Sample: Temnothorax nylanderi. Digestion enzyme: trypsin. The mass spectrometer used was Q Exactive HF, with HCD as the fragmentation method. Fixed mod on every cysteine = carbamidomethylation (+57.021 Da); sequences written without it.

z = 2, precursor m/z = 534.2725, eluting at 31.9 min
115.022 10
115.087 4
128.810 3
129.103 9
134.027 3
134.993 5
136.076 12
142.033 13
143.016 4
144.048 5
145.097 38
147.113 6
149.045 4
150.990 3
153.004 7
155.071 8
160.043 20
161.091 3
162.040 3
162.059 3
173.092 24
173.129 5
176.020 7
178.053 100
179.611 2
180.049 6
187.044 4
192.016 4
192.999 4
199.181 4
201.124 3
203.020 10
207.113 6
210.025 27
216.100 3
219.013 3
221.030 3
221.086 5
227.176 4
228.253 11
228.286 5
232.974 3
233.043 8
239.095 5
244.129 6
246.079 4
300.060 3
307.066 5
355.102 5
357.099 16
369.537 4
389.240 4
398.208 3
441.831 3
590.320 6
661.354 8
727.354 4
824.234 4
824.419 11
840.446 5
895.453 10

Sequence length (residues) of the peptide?
10 residues long.

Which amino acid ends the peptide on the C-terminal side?
The residue is lysine (K).

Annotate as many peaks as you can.
y1 +K at 147.113; y3 +IE at 389.240; y5 +NS at 590.320; y6 +A at 661.354; y7 +Y at 824.419; y8 +A at 895.453; b2 +TA at 173.092; b3 +A at 244.129; y1-H2O at 129.103; a2 at 145.097; immonium Y at 136.076

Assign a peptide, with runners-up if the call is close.
  TAAYANSIEK	very high, 99%